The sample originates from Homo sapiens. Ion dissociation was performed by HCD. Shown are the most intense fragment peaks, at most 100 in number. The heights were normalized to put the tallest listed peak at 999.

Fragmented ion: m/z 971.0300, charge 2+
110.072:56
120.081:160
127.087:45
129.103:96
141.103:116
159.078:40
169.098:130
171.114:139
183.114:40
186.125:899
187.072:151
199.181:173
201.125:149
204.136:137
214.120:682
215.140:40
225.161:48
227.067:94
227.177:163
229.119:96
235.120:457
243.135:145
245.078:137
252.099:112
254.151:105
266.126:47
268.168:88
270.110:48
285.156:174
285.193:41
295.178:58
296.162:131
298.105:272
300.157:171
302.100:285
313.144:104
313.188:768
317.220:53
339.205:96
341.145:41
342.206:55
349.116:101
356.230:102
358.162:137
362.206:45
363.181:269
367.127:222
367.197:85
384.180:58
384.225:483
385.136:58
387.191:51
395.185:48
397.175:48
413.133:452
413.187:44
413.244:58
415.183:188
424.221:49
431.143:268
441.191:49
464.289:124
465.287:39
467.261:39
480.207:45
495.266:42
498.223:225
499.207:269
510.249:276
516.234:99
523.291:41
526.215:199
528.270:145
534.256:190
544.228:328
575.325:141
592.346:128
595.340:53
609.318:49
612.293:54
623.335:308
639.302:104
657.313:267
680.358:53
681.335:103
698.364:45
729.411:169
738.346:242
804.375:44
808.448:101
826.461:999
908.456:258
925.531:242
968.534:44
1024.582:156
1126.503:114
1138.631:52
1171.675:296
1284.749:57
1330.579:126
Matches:
#1 EDADILIFVVPHQFIGK	99%
Modified residues: none
Elemental formula: C92H141N21O25
Monoisotopic mass: 1940.0407 Da
Share of listed intensity explained: 47%
Cleavages seen: 12 of 16
Protein: Glycerol-3-phosphate dehydrogenase [NAD(+)], cytoplasmic (GPD1, P21695)
Taxon: Homo sapiens
Residues whose order the peaks leave open: E1-D2, A3-D4, F8-V9, G16-K17
Peak annotations:
* 110.072 = imm H
* 120.081 = imm F
* 129.103 = y1-18
* 186.125 = y2-18
* 204.136 = y2
* 227.067 = b2-18
* 245.078 = b2
* 298.105 = b3-18
* 300.157 = internal ADI
* 302.100 = internal DAD
* 317.220 = y3
* 342.206 = internal DIL
* 363.181 = internal PHQ
* 413.133 = b4-18
* 413.244 = internal ADIL
* 415.183 = internal DADI
* 431.143 = b4
* 464.289 = y4
* 510.249 = internal PHQF
* 516.234 = a5
* 526.215 = b5-18
* 544.228 = b5
* 575.325 = y5-17
* 592.346 = y5
* 623.335 = internal PHQFI
* 639.302 = b6-18
* 657.313 = b6
* 680.358 = internal PHQFIG
* 729.411 = y6
* 826.461 = y7
* 925.531 = y8
* 1171.675 = y10
* 1284.749 = y11